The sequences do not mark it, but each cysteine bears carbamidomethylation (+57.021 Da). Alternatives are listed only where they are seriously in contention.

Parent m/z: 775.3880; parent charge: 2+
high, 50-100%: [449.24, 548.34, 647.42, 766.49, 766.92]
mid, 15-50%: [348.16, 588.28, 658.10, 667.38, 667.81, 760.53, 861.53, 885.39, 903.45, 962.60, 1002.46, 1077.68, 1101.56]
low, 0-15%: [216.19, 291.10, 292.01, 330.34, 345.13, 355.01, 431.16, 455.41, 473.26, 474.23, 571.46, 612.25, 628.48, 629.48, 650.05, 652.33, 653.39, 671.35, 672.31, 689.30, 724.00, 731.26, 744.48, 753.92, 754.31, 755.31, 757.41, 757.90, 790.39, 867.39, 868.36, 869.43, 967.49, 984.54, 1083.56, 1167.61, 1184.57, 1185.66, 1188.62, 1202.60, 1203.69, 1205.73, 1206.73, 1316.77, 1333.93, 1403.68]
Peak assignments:
- 291.10: y_3 +GSK
- 348.16: y_4 +G
- 449.24: y_5 +T
- 548.34: y_6 +V
- 647.42: y_7 +V
- 760.53: y_8 +I
- 861.53: y_9 +T
- 962.60: y_10 +T
- 1077.68: y_11 +D
- 1205.73: y_12 +Q
- 667.38: y_13++ +Q
- 345.13: b_3 +SEQ
- 473.26: b_4 +Q
- 588.28: b_5 +D
- 689.30: b_6 +T
- 790.39: b_7 +T
- 903.45: b_8 +I
- 1002.46: b_9 +V
- 1101.56: b_10 +V
- 1202.60: b_11 +T
- 1403.68: b_14 +GGS
- 216.19: y_2-H2O
- 1188.62: y_12-NH3
- 671.35: b_6-H2O
- 672.31: b_6-NH3
- 885.39: b_8-H2O
- 984.54: b_9-H2O
- 1083.56: b_10-H2O
- 1184.57: b_11-H2O
- 1185.66: b_11-NH3
- 766.49: prec-H2O++
- 1203.69: b_11 iso1
- 1206.73: y_12 iso1
Call: SEQQDTTIVVTGGSK [near certain]
Mods: none
Chemical formula: C63H108N18O27
Calculated monoisotopic mass: 1548.7631 Da
Precursor error: -1.1 ppm
Explained intensity: 75%
Cleavages seen: 12 of 14
Protein: 3-oxoacyl-[acyl-carrier-protein] reductase (dsmv_2217, S7V3V7)
Protein positions: 2-16
Residues whose order the peaks leave open: S1-E2, G13-S14

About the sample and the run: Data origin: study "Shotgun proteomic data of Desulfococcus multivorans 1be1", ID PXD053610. Sample origin: Desulfococcus multivorans DSM 2059. Experimental condition: strain: 1be1 (DSM 2059); material: cells; extract: whole-cell lysate, tryptic digest (soluble proteins, shotgun). The digestion used trypsin. Source instrument: Bruker Daltonics amaZon series. Fragment masses are of low resolution, good to about 0.5 m/z.